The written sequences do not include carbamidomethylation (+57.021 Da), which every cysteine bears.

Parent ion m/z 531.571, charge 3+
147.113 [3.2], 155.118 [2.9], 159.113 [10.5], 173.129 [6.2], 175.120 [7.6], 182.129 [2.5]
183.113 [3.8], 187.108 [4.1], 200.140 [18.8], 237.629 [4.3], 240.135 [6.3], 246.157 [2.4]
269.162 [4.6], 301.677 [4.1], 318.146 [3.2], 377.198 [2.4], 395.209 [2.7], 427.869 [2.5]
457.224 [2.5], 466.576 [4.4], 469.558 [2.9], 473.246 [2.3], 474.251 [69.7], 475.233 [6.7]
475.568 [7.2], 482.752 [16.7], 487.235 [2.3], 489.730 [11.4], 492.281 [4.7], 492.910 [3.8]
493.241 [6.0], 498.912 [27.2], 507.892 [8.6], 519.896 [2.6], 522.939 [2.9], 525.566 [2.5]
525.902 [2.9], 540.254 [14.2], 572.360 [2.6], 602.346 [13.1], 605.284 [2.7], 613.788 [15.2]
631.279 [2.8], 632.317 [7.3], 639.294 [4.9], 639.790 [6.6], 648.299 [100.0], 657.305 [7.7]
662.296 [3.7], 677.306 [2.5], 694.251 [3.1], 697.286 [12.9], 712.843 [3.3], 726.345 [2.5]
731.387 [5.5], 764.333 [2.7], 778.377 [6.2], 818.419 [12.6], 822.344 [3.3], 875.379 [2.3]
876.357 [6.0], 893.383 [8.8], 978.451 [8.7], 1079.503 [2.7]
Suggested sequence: AKS(+79.97)FTCSEKPMAR (99%)
Chemical formula: C63H106N19O23PS2; Theoretical neutral mass: 1591.6888 Da; Intensity explained: 68%; Precursor neutral mass: 1591.691 Da; Stretches of unproven order: none
Peak labels:
648.299: y11-H3PO4++
474.251: y4
498.912: p-H3PO4+++
200.140: b2
613.788: y10++
540.254: y9++
602.346: y5
697.286: y11++
818.419: y7
489.730: y8++
893.383: b8-H3PO4
978.451: y8
507.892: y12+++
175.120: y1
731.387: y6
269.162: b3-H3PO4
237.629: y4++
301.677: y5++
183.113: b2-NH3
525.902: p-NH3+++
1079.503: y9
182.129: b2-H2O
677.306: b6-H3PO4
457.224: y4-NH3
525.566: p-H2O+++
246.157: y2
377.198: y3

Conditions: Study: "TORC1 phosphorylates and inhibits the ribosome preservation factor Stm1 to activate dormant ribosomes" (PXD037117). Species in the dataset: Saccharomyces cerevisiae and Homo sapiens. Sample conditions: extract: phosphopeptides (Fe(III)-IMAC enrichment). Acquired on Orbitrap Fusion Lumos.